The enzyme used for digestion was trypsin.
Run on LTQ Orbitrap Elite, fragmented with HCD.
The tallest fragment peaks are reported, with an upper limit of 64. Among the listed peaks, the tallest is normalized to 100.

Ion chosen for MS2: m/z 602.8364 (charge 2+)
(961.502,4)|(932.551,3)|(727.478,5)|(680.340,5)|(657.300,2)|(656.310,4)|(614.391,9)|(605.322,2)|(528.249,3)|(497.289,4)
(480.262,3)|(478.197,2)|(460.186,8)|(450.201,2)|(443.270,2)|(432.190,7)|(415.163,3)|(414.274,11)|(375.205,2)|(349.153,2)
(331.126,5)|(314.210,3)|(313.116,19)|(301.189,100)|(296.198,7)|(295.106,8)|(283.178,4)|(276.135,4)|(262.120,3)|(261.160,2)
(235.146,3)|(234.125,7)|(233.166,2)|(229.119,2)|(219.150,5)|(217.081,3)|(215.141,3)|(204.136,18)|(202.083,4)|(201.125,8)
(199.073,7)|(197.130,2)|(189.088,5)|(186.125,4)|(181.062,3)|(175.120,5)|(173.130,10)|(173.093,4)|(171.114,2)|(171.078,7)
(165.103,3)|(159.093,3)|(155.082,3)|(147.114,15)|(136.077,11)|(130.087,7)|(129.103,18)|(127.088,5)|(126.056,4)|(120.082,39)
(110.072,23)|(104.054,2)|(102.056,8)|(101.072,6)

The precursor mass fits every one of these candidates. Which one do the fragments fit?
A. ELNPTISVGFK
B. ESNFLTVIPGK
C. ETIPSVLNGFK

The answer is B. b and y ions matched: 1 for A, 9 for B and 1 for C.

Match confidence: 99%
Assignments: 147.114 [y1], 204.136 [y2], 301.189 [y3], 414.274 [y4], 614.391 [y6], 727.478 [y7], 217.081 [b2], 331.126 [b3], 478.197 [b4], 129.103 [y1-H2O], 130.087 [y1-NH3], 186.125 [y2-H2O], 283.178 [y3-H2O], 199.073 [b2-H2O], 313.116 [b3-H2O], 460.186 [b4-H2O], 102.056 [a1], 189.088 [a2], 450.201 [a4], 127.088 [int PG-CO], 155.082 [int PG], 173.130 [int TV-CO], 197.130 [int LT-H2O], 201.125 [int TV], 202.083 [int SN], 215.141 [int LT], 233.166 [int FL-CO], 234.125 [int NF-CO], 261.160 [int FL], 262.120 [int NF], 296.198 [int LTV-H2O], 314.210 [int LTV], 349.153 [int SNF], 375.205 [int NFL], 120.082 [F immonium]